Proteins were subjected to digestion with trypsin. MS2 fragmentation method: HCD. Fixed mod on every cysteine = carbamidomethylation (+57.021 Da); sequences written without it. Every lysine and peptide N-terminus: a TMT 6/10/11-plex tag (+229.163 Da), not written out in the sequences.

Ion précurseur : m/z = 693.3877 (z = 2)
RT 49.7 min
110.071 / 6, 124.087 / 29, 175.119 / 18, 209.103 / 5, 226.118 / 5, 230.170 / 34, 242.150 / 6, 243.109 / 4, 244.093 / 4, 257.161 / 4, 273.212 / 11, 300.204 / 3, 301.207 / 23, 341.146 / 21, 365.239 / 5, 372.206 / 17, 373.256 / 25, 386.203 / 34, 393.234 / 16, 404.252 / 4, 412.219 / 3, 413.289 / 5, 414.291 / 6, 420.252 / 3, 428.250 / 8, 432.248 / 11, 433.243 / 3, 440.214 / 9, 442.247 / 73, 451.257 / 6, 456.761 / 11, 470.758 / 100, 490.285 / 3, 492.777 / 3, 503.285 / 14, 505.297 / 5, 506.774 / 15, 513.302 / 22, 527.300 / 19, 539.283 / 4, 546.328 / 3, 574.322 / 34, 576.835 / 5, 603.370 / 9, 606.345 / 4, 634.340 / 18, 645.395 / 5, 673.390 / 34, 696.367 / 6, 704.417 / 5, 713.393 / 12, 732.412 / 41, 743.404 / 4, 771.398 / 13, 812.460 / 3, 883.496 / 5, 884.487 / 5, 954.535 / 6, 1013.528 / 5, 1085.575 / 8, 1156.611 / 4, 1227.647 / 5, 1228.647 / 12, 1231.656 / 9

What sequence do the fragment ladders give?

The 2+ precursor at m/z 693.3877 corresponds to a neutral mass of 1384.761 Da.

y ladder from the C-terminus, baseline water + proton = 19.018:
y1 175.119: +156.101 = R
y3 373.256: +198.137 = possibly V + V
y(n) 713.393: +340.137 = an unresolved gap
y(n) 812.460: +99.067 = V
y(n) 883.496: +71.036 = A
y(n) 954.535: +71.039 = A
y(n) 1085.575: +131.040 = M
End of the y ladder to MH+: 300.19 = A with the terminal +229.16

Reading the b ions from the N-terminus, with a proton (1.007) as the start:
b1 301.207: +300.200 = A with the terminal +229.16
b2 432.248: +131.041 = M
b3 503.285: +71.037 = A
b4 574.322: +71.037 = A
b5 673.390: +99.068 = V
b(n) 1013.528: +340.138 = an unresolved gap
From: last b ion; to: whole peptide (MH+ - H2O); difference: 354.23 = an unresolved gap

These singly charged ions give only part of the sequence: AMAAV{340.138}{198.137}R.

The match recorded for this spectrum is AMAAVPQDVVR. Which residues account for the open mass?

- PQD: calculated 340.138, observed 340.138
- VV: calculated 198.137, observed 198.137
Peptide mass: 1384.770 Da (calculated).

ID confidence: 0.90
Peaks accounted for: y(1) = 175.119, y(3) = 373.256, y(6) = 713.393, y(7) = 812.460, y(8) = 883.496, y(9) = 954.535, y(10) = 1085.575, b(1) = 301.207, b(2) = 432.248, b(3) = 503.285, b(4) = 574.322, b(5) = 673.390, b(8) = 1013.528, y(2)-NH3 = 257.161, y(6)-NH3 = 696.367, y(8)-H2O^2 = 433.243, a(1) = 273.212, a(2) = 404.252, a(4) = 546.328, a(5) = 645.395, internal AAV = 242.150, internal PQD = 341.146, internal VPQD = 440.214, internal PQDVV = 539.283, intact tag = 230.170